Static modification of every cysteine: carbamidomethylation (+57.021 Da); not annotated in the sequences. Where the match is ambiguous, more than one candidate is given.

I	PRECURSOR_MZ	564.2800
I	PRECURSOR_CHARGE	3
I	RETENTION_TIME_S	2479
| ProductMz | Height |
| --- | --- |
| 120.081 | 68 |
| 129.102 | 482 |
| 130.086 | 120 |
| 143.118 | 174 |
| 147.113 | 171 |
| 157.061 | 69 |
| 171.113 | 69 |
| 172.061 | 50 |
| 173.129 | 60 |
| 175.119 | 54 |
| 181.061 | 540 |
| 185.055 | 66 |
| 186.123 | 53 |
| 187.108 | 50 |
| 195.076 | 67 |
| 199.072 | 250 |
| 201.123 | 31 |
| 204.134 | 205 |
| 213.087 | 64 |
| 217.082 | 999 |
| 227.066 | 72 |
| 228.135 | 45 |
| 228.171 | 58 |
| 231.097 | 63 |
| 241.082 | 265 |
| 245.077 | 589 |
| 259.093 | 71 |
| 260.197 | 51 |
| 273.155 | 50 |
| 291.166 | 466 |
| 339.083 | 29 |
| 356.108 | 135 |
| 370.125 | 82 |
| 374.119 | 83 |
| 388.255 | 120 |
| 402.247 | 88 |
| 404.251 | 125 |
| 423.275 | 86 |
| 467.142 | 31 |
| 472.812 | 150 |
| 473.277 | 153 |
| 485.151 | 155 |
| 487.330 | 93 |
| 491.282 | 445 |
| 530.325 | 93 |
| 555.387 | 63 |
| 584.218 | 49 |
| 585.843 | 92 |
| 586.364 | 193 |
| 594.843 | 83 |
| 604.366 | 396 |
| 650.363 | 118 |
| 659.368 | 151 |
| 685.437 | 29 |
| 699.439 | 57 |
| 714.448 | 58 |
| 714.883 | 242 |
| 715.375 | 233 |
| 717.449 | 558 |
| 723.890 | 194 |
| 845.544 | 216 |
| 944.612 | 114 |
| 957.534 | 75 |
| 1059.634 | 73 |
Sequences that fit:
- DEEEEDVKLLSISGK 0.90
Mods: none
Calculated monoisotopic mass: 1689.8309 Da
Precursor mass error: -7.5 ppm
Intensity explained: 76%
Protein match: Nucleophosmin (NPM1, P06748)
Protein positions: 127-141
Taxon: Homo sapiens
Marked peaks:
147.113 → y1
204.134 → y2
291.166 → y3
404.251 → y4
491.282 → y5
604.366 → y6
717.449 → y7
845.544 → y8
423.275 → y8^2
944.612 → y9
472.812 → y9^2
1059.634 → y10
530.325 → y10^2
594.843 → y11^2
659.368 → y12^2
723.890 → y13^2
245.077 → b2
374.119 → b3
129.102 → y1-18
130.086 → y1-17
186.123 → y2-18
187.108 → y2-17
273.155 → y3-18
473.277 → y5-18
699.439 → y7-18
585.843 → y11-18^2
650.363 → y12-18^2
714.883 → y13-18^2
715.375 → y13-17^2
227.066 → b2-18
356.108 → b3-18
485.151 → b4-18
217.082 → a2
173.129 → int. LS-28
201.123 → int. LS
228.171 → int. VK
231.097 → int. EE-28
241.082 → int. EE-18
259.093 → int. EE

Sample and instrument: The biological material was derived from Homo sapiens. Fragmentation = HCD.